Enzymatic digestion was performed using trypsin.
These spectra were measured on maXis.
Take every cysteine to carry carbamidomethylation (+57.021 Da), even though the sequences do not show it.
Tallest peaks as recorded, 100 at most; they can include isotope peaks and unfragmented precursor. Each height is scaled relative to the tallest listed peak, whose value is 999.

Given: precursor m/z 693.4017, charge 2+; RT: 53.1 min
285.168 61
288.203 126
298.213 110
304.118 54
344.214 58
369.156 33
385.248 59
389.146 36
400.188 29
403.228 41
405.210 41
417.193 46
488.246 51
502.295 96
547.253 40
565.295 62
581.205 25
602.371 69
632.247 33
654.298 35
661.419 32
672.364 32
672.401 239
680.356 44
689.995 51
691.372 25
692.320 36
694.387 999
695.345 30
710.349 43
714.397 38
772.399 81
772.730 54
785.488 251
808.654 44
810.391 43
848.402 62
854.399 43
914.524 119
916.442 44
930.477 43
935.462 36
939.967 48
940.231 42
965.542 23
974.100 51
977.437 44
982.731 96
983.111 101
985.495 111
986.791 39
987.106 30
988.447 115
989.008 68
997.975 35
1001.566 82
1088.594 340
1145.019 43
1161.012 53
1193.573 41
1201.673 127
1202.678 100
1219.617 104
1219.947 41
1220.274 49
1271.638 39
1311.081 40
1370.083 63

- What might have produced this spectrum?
  AILSSEIAVVDLR
How sure: 99%

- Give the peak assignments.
  y2+ 288.203 | y3+ 403.228 | y4+ 502.295 | y6+ 672.401 | y7+ 785.488 | y8+ 914.524 | y9+ 1001.566 | y10+ 1088.594 | y11+ 1201.673 | b3+ 298.213 | b4+ 385.248 | b7+ 714.397 | y11+ M+1 1202.678

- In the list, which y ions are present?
  y2, y3, y4, y6, y7, y8, y9, y10 and y11.

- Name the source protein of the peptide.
  Conserved oligomeric Golgi complex subunit 7 (COG7, Q9FGN0), residues 415 to 427 (not unique: other genes encoding it, 1).

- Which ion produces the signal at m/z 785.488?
  m/z 785.488 is due to y7+, that is, the last 7 residues (IAVVDLR), charge 1+.

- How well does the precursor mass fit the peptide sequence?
  A theoretical m/z of 693.4036 puts the error at -2.7 ppm.